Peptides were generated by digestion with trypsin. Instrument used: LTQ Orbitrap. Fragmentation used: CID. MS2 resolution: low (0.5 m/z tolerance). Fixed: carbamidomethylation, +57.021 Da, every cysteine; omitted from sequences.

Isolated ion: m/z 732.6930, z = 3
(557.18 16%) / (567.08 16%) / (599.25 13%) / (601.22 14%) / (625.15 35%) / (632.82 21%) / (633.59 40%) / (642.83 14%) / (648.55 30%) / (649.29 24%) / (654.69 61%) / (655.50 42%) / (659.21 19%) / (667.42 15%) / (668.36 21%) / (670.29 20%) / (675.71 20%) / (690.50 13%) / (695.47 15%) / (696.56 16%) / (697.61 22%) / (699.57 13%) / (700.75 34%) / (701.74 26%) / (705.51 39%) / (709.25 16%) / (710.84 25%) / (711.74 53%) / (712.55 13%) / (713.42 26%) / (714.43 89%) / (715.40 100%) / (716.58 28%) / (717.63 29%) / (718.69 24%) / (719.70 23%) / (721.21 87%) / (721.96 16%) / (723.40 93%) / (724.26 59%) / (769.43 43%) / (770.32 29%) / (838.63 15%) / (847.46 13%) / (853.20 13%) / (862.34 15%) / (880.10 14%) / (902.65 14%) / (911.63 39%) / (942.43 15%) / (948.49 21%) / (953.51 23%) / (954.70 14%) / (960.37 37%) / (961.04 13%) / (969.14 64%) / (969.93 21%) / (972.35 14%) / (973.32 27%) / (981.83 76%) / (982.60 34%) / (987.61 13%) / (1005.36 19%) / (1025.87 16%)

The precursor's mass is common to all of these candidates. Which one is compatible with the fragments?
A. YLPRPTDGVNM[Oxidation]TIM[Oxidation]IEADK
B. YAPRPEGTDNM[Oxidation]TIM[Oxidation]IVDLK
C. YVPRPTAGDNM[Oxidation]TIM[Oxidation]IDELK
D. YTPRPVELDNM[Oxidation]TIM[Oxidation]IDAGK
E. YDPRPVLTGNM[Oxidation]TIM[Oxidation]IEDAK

YAPRPEGTDNM[Oxidation]TIM[Oxidation]IVDLK, listed as B. The b and y ion matches total 7 for A, 12 for B, 4 for C, 5 for D and 5 for E.

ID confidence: near certain
Fragment matches: b11^2 (625.15), y12^2 (713.42), b6 (714.43), y7 (847.46), b16^2 (911.63), y8 (948.49), b17^2 (969.14), y17^2 (981.83)